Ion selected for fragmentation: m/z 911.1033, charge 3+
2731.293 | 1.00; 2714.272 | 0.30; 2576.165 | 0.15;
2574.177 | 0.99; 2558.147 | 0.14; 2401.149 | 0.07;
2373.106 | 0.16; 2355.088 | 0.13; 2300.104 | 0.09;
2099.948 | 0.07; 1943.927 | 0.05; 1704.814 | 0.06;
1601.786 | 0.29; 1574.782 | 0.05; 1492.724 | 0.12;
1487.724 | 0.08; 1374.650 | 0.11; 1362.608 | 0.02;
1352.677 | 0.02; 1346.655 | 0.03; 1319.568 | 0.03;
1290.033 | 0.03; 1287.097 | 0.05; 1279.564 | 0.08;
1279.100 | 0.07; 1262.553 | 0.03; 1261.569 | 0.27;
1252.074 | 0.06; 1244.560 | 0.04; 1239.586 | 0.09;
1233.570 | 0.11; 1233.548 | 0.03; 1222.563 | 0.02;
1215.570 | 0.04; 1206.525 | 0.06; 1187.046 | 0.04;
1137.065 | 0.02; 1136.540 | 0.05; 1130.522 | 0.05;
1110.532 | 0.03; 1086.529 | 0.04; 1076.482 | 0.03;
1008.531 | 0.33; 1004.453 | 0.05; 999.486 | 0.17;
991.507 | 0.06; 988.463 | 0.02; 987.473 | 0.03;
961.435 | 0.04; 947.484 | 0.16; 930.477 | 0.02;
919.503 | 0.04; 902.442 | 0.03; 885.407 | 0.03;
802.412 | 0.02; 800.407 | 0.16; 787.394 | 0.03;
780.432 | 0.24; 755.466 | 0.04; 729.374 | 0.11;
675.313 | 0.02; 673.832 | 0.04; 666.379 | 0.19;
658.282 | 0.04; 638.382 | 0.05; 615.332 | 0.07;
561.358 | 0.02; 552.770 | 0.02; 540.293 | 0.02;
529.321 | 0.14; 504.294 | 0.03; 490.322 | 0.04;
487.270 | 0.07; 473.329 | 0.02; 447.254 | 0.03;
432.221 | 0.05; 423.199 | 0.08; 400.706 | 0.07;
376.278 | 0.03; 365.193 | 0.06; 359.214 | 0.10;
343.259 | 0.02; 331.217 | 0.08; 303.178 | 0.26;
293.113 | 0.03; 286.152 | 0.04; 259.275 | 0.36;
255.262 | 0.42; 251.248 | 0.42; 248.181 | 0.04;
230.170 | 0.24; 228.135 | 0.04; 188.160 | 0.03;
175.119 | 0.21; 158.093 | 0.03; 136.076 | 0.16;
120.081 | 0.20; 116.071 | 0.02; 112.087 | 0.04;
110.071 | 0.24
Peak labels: 112.087 Imm-R-NH3; 120.081 Imm-F; 136.076 Imm-Y; 158.093 y1-NH3; 175.119 y1; 230.170 intact tag; 286.152 y2-NH3; 303.178 y2; 331.217 a1; 359.214 b1; 432.221 y3; 487.270 b2; 615.332 b3; 658.282 y5-NH3; 675.313 y5; 729.374 b4; 800.407 b5; 885.407 y7-NH3; 902.442 y7; 947.484 b6; 999.486 y8; 1110.532 b7; 1130.522 y9; 1187.046 y19 2+; 1233.570 a8; 1244.560 y10; 1261.569 b8; 1346.655 a9; 1374.650 b9; 1487.724 b10; 1601.786 b11; 1943.927 b14; 2099.948 y17-NH3; 2300.104 b17; 2355.088 y19-H2O; 2373.106 y19; 2731.293 p
Potential peptides:
1. [TMT6plex]-EQQNAFYEILNMPNLNEEQR and a sodium ion in place of a proton (+21.982 Da), position not fixed by the fragments, probability 90%
Protein: Immunoglobulin G-binding protein A (spa, P38507) | Taxon: Staphylococcus aureus

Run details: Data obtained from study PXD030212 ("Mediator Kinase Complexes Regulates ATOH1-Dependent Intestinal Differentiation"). Sample species: Mus musculus. Sample details: material: small intestinal organoids. Peptides were produced with trypsin as the protease. The mass spectrometer used for acquisition was Orbitrap Exploris 480.